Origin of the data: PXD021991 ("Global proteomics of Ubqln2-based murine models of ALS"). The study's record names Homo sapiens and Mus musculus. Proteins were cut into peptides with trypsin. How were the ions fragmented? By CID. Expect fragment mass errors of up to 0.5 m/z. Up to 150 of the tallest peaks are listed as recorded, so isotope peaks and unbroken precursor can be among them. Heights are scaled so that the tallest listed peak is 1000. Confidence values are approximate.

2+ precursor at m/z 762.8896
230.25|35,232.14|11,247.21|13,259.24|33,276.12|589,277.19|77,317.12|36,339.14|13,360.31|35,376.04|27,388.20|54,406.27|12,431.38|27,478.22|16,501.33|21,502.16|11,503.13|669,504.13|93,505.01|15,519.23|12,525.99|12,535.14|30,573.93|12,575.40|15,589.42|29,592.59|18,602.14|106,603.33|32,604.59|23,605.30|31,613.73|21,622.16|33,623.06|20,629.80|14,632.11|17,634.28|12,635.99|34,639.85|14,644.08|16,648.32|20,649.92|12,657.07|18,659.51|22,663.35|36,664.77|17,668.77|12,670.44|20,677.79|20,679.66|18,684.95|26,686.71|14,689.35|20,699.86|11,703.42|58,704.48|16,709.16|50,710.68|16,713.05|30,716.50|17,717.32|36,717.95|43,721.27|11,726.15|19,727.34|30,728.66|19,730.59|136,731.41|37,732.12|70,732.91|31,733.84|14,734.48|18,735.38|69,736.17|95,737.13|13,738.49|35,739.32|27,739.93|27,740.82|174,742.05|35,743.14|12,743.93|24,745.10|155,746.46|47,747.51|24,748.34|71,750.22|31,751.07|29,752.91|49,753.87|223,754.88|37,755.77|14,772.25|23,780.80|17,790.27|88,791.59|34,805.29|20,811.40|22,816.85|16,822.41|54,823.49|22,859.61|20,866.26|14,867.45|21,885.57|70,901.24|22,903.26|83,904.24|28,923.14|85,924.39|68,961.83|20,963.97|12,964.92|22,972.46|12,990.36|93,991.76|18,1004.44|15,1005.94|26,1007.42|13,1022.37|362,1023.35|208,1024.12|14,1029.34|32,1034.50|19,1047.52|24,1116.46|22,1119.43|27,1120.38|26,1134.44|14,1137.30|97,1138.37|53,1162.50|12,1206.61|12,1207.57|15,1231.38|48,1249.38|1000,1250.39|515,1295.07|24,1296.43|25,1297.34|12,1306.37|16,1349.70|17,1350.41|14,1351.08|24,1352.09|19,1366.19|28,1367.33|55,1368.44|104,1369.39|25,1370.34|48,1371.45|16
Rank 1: (tmt)-SADVTSLSGSDTR - 0.99
Mods: a TMT 6/10/11-plex tag on the N-terminus; Calculated monoisotopic mass: 1523.7630 Da; Intensity explained: 57%; Cleavages seen: 10 of 12; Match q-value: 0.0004; Protein match: Phosphatidylinositol 4-phosphate 3-kinase C2 domain-containing subunit alpha (Pik3c2a, Q61194); Protein positions: 615-627
Peak annotations: 276.12 [y2]; 535.14 [y5]; 622.16 [y6]; 923.14 [y9]; 1022.37 [y10]; 1137.30 [y11]; 317.12 [b1]; 388.20 [b2]; 503.13 [b3]; 602.14 [b4]; 703.42 [b5]; 790.27 [b6]; 903.26 [b7]; 990.36 [b8]; 1047.52 [b9]; 1249.38 [b11]; 805.29 [y8-NH3]; 1119.43 [y11-H2O]; 772.25 [b6-H2O]; 1029.34 [b9-H2O]; 1116.46 [b10-H2O]; 1231.38 [b11-H2O]; 753.87 [prec-H2O++]; 504.13 [b3 M+1]; 603.33 [b4 M+1]; 704.48 [b5 M+1]; 904.24 [b7 M+1]; 1023.35 [y10 M+1]; 1138.37 [y11 M+1]; 1250.39 [b11 M+1]